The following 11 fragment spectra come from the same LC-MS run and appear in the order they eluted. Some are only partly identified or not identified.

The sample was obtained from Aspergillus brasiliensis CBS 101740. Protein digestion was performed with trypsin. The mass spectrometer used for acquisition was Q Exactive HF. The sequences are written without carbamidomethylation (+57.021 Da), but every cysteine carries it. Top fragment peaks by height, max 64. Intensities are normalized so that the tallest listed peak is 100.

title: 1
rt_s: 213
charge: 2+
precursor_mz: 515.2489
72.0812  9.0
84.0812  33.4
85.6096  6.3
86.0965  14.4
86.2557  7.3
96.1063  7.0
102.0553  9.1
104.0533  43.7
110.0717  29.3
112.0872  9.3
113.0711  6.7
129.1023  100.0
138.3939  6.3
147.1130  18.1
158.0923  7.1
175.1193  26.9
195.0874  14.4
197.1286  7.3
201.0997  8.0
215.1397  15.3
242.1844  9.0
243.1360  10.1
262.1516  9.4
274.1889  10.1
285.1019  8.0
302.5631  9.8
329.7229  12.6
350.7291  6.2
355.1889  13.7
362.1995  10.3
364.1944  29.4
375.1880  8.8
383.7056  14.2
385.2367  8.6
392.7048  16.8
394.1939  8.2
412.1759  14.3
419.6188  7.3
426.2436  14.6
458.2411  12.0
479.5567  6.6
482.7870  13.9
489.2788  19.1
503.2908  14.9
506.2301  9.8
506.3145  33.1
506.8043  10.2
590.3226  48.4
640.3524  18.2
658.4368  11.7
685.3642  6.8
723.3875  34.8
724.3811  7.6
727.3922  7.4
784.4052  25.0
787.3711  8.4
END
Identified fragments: 175.12 = y(1) | 274.19 = y(2) | 489.28 = y(4) | 590.32 = y(5) | 727.39 = y(6) | 364.19 = y(6)++ | 784.41 = y(7) | 392.70 = y(7)++ | 158.09 = y(1)-NH3 | 355.19 = y(6)-H2O++ | 383.71 = y(7)-H2O++ | 285.10 = b(4)-H2O | 72.08 = V immonium | 104.05 = M immonium | 110.07 = H immonium | 112.09 = R-NH3 immonium
Proposed sequence: GGMGHTNTVR
Certainty: 0.99
Lower-ranked matches: nothing close

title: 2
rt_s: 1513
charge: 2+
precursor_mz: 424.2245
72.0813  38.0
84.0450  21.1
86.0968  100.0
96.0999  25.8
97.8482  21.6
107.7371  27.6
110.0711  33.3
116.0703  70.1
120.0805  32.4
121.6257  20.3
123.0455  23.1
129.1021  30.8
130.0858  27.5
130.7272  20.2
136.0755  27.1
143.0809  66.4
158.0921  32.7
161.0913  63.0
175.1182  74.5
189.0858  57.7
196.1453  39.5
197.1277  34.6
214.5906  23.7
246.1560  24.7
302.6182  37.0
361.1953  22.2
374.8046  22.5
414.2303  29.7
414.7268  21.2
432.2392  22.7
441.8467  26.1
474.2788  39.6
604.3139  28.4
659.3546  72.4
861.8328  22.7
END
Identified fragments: 175.12 = y(1) | 361.20 = y(2) | 474.28 = y(3) | 659.35 = y(5) | 189.09 = b(2) | 158.09 = y(1)-NH3 | 161.09 = a(2) | 84.05 = Q-NH3 immonium | 86.10 = L/I immonium
Proposed sequence: STGQLWR
Certainty: 0.90
Lower-ranked matches: nothing close

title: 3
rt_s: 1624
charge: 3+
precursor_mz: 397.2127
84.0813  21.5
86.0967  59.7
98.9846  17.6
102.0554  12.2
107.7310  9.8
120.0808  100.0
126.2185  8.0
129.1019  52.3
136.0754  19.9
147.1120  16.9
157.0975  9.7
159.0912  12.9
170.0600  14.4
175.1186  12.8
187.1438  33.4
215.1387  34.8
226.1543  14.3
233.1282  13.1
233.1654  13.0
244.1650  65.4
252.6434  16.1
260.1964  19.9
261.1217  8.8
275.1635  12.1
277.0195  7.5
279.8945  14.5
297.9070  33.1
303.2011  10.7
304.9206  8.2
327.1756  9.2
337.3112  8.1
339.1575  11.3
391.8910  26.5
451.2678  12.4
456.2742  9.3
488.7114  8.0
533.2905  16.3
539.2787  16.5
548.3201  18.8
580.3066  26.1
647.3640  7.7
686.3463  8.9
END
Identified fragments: 147.11 = y(1) | 244.17 = y(2) | 252.64 = y(4)++ | 157.10 = b(3)++ | 539.28 = b(5) | 686.35 = b(6) | 129.10 = y(1)-H2O | 226.15 = y(2)-H2O | 84.08 = K-NH3 immonium | 102.06 = E immonium | 120.08 = F immonium | 136.08 = Y immonium
Proposed sequence: SPKPEFPYPK
Certainty: 0.98
Lower-ranked matches: nothing close

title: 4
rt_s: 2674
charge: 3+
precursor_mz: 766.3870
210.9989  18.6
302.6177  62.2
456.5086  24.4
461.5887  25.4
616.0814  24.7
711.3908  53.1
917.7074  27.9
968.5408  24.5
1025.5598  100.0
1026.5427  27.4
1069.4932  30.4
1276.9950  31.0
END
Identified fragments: 711.39 = y(7) | 968.54 = y(10) | 1025.56 = y(11)
Proposed sequence: YVHLSEVGNCIGSGIGGTHALR
Certainty: 0.60
Lower-ranked matches: something unlisted [0.40]

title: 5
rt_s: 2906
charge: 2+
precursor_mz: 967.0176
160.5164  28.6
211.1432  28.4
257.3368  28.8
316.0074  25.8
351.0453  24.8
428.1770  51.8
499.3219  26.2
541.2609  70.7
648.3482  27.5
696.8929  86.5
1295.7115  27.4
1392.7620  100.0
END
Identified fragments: 499.32 = y(5) | 1295.71 = y(13) | 1392.76 = y(14) | 696.89 = y(14)++ | 211.14 = b(2) | 541.26 = b(5) | 428.18 = internal PSQD
Proposed sequence: LPSQDPPPETVSVSPALAK
Certainty: 0.60
Lower-ranked matches: something unlisted [0.40]

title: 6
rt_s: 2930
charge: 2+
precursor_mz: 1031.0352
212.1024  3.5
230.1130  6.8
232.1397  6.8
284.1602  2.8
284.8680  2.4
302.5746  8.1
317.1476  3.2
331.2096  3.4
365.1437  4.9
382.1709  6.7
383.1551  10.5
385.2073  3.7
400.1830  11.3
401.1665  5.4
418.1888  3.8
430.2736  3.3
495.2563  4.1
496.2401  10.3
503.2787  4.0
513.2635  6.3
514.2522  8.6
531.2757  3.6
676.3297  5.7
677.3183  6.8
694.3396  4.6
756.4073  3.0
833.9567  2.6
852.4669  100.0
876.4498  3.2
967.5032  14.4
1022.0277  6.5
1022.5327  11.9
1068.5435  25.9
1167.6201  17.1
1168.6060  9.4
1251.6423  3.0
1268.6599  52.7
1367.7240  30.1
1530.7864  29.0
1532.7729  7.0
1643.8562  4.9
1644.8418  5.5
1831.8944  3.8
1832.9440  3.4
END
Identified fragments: 232.14 = y(2) | 331.21 = y(3) | 430.27 = y(4) | 852.47 = y(8) | 967.50 = y(9) | 1068.54 = y(10) | 1167.62 = y(11) | 1268.66 = y(12) | 1367.72 = y(13) | 1530.79 = y(14) | 1643.86 = y(15) | 230.11 = b(2) | 317.15 = b(3) | 418.19 = b(4) | 531.28 = b(5) | 694.34 = b(6) | 1251.64 = y(12)-NH3 | 212.10 = b(2)-H2O | 400.18 = b(4)-H2O | 401.17 = b(4)-NH3 | 513.26 = b(5)-H2O | 514.25 = b(5)-NH3 | 676.33 = b(6)-H2O | 677.32 = b(6)-NH3 | 876.45 = b(8)-H2O | 503.28 = a(5) | 1022.03 = precursor-H2O++ | 1022.53 = precursor-NH3++
Proposed sequence: QTSTLYVTVTDPSHTVVGR
Certainty: 0.99
Lower-ranked matches: nothing close

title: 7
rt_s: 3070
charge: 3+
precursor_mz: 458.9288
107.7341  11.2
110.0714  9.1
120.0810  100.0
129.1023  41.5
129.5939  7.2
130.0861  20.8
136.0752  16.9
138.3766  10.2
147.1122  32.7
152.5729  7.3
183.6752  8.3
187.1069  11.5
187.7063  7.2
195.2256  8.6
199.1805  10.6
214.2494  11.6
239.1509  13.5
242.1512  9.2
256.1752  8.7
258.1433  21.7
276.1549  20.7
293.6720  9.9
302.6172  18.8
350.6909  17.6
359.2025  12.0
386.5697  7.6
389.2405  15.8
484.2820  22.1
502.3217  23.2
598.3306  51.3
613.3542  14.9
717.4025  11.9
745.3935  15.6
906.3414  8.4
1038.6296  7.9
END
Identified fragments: 147.11 = y(1) | 276.15 = y(2) | 389.24 = y(3) | 502.32 = y(4) | 256.18 = b(2) | 484.28 = b(4) | 598.33 = b(5) | 745.39 = b(6) | 129.10 = y(1)-H2O | 130.09 = y(1)-NH3 | 258.14 = y(2)-H2O | 613.35 = y(5)-NH3 | 239.15 = b(2)-NH3 | 120.08 = b(2)-NH3++ | 717.40 = a(6) | 242.15 = internal QI
Proposed sequence: VRLDNFQILEK
Certainty: 0.99
Lower-ranked matches: nothing close

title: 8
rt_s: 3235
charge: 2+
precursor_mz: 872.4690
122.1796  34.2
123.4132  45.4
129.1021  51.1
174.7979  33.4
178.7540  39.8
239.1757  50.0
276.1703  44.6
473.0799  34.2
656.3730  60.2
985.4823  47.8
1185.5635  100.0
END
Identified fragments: 656.37 = y(6) | 985.48 = y(9) | 1185.56 = y(11)
Proposed sequence: IAVFKAEVDDGPDVLR
Certainty: 0.60
Lower-ranked matches: something unlisted [0.40]

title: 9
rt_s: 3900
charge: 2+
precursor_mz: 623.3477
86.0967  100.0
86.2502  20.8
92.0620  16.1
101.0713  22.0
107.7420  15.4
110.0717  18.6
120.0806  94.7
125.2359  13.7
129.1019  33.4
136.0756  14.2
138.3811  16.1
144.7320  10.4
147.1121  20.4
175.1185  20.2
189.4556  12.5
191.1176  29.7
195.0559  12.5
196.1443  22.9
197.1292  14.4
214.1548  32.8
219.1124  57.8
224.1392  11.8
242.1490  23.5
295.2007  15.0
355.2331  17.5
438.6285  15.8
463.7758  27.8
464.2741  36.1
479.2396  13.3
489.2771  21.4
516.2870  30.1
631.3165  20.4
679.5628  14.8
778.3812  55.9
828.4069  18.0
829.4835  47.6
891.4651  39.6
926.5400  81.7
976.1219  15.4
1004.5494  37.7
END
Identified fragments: 175.12 = y(1) | 516.29 = y(4) | 631.32 = y(5) | 778.38 = y(6) | 891.47 = y(7) | 1004.55 = y(8) | 242.15 = b(2) | 355.23 = b(3) | 224.14 = b(2)-H2O | 101.07 = a(1) | 214.15 = a(2) | 86.10 = L/I immonium | 120.08 = F immonium
Proposed sequence: QLLLFDNNIR
Certainty: 0.90
Lower-ranked matches: nothing close

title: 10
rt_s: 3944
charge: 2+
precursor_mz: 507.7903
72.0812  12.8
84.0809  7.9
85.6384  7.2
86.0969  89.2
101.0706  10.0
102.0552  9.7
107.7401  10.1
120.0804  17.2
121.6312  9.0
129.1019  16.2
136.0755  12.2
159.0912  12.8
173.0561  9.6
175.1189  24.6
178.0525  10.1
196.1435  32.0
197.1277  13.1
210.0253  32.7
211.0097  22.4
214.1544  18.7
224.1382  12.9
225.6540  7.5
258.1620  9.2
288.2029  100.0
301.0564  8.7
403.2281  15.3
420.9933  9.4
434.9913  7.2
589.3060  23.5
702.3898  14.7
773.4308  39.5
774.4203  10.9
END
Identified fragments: 175.12 = y(1) | 288.20 = y(2) | 403.23 = y(3) | 589.31 = y(4) | 702.39 = y(5) | 773.43 = y(6) | 224.14 = b(2)-H2O | 101.07 = a(1) | 214.15 = a(2) | 86.10 = L/I immonium | 159.09 = W immonium
Proposed sequence: QLALWDIR
Certainty: 0.99
Lower-ranked matches: nothing close

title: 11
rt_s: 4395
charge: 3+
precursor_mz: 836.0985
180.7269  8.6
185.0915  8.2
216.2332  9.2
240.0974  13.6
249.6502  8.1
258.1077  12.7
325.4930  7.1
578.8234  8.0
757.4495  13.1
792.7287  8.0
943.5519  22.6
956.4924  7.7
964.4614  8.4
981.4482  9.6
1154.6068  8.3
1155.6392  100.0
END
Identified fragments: 757.45 = y(6) | 943.55 = y(8) | 1155.64 = y(10) | 258.11 = b(2) | 981.45 = b(10) | 249.65 = y(4)-NH3++ | 240.10 = b(2)-H2O | 185.09 = internal PS
Proposed sequence: EQAGGKEPPSEQIPDSVIENLIR
Certainty: 0.60
Lower-ranked matches: something unlisted [0.40]